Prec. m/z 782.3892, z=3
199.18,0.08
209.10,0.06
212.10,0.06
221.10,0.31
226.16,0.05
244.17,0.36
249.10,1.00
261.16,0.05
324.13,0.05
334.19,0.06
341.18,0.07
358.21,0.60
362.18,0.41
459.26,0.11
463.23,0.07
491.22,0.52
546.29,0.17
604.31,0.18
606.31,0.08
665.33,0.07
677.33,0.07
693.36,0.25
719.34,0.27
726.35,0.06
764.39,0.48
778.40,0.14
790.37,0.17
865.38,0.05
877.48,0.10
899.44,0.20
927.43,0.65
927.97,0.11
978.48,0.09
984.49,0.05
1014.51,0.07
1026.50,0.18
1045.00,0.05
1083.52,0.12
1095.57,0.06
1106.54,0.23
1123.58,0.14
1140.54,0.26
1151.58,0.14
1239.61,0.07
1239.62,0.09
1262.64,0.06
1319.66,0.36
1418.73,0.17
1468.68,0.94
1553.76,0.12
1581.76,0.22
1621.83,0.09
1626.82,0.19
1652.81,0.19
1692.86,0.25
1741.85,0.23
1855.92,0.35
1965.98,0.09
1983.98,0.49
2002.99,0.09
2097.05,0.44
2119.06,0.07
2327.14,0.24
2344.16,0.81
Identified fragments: 209.10 int(AH) | 212.10 int(PN) | 221.10 a2 | 249.10 b2 | 261.16 y2 | 324.13 int(DAH) | 334.19 a3 | 341.18 y3-NH3 | 358.21 y3 | 362.18 b3 | 459.26 y4 | 463.23 a4 | 491.22 b4 | 546.29 y5 | 604.31 b5 | 677.33 b13++ | 693.36 y6 | 719.34 b6 | 764.39 y7 | 778.40 y15++ | 790.37 b7 | 877.48 y8 | 899.44 a8 | 927.43 b8 | 927.97 y18++ | 1026.50 b9 | 1083.52 b10 | 1106.54 y10 | 1140.54 b11 | 1239.62 b12 | 1262.64 y12 | 1319.66 y13 | 1418.73 y14 | 1468.68 b14 | 1553.76 a15 | 1581.76 b15 | 1626.82 y16 | 1652.81 b16 | 1741.85 y17 | 1965.98 y19-H2O | 1983.98 y19 | 2097.05 y20
Best hit: (pyro)-QHLEIDAHVGGVNDIAFSTPNK
Conf.: 0.99
Other contenders: none close
Modified residues: cyclisation to pyroglutamate on the N-terminus
Theoretical neutral mass: 2344.1448 Da
Cleavages seen: 19 of 21
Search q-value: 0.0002
Precursor neutral mass: 2344.146 Da

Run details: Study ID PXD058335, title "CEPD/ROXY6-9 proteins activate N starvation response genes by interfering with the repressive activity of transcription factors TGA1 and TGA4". The origin of the sample is Arabidopsis thaliana. Recorded for this sample: strain: Col-0; material: root; treatment: biotin 150 µM, 1 h; extract: streptavidin pull-down of biotinylated proteins. Cleaved with trypsin. The instrument was Q Exactive HF. Multiply charged fragments may be listed at their singly charged m/z, since the data were charge-deconvoluted.